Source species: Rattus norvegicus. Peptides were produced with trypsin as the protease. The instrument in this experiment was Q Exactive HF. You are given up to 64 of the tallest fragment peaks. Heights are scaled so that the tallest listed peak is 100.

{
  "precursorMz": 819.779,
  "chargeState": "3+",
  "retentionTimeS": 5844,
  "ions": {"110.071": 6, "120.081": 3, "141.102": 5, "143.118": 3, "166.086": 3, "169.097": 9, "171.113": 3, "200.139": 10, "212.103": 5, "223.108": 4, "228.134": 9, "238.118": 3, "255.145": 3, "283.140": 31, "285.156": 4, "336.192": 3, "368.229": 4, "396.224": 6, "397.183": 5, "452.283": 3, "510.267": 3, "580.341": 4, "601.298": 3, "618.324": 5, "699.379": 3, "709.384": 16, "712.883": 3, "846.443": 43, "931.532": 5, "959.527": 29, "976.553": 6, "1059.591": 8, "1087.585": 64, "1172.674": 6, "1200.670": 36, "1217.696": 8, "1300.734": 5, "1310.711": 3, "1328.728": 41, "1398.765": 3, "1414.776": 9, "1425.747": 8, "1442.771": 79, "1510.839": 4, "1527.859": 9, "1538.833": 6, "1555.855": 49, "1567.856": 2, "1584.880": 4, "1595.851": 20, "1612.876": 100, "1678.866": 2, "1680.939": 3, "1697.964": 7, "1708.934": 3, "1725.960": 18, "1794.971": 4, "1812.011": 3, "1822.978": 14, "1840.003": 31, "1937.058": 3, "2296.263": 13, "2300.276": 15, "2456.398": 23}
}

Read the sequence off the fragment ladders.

Precursor record: m/z 819.779 | charge 3+ | neutral mass 2456.315 Da.

y series, read from the C-terminus, starting from water plus a proton (19.018):
y1 166.086: +147.068 = F
y2 223.108: +57.022 = G
y3 336.192: +113.084 = L/I
y ion 618.324: +282.132 = an unread stretch
Spacing between the final y ion and MH+: 1839.00 = an unread stretch

b ladder, read from the N-terminal end, beginning with a proton (1.007):
b1 452.283: +451.276 = F with the terminal +304.21
b2 580.341: +128.058 = Q
b3 709.384: +129.043 = E
b4 846.443: +137.059 = H
b5 959.527: +113.084 = L/I
b6 1087.585: +128.058 = Q
b7 1200.670: +113.085 = L/I
b8 1328.728: +128.058 = Q
b9 1442.771: +114.043 = N
b10 1555.855: +113.084 = L/I
b11 1612.876: +57.021 = G
b12 1725.960: +113.084 = L/I
b13 1840.003: +114.043 = N
b14 1937.058: +97.055 = P

The complement of y 336.192 lies 185.08 from b 1937.058: tentatively A + N, or G + Q, order unknown

From these steps alone: (tmtpro)-FQEHLQLQNLGLNP[185.08]LGF. Read L as L or I.

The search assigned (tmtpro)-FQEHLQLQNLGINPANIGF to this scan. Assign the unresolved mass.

185.08 = AN (calculated 185.080)
Whole peptide: calculated 2456.314 Da, measured 2456.315.

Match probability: 99%
Labelled peaks:
110.071  imm H
120.081  imm F
141.102  PA-CO internal
143.118  LG-CO internal
166.086  y1
169.097  PA internal
171.113  LG internal
200.139  NL-CO internal
212.103  NP internal
223.108  y2
228.134  NL internal
283.140  NPA internal
285.156  NLG internal
336.192  y3
396.224  INPA internal
397.183  NPAN internal
452.283  b1
580.341  b2
601.298  y6-NH3
618.324  y6
709.384  b3
712.883  b9-H2O++
846.443  b4
931.532  a5
959.527  b5
1059.591  a6
1087.585  b6
1172.674  a7
1200.670  b7
1300.734  a8
1310.711  b8-H2O
1328.728  b8
1414.776  a9
1425.747  b9-NH3
1442.771  b9
1527.859  a10
1538.833  b10-NH3
1555.855  b10
1584.880  a11
1595.851  b11-NH3
1612.876  b11
1697.964  a12
1708.934  b12-NH3
1725.960  b12
1812.011  a13
1822.978  b13-NH3
1840.003  b13
1937.058  b14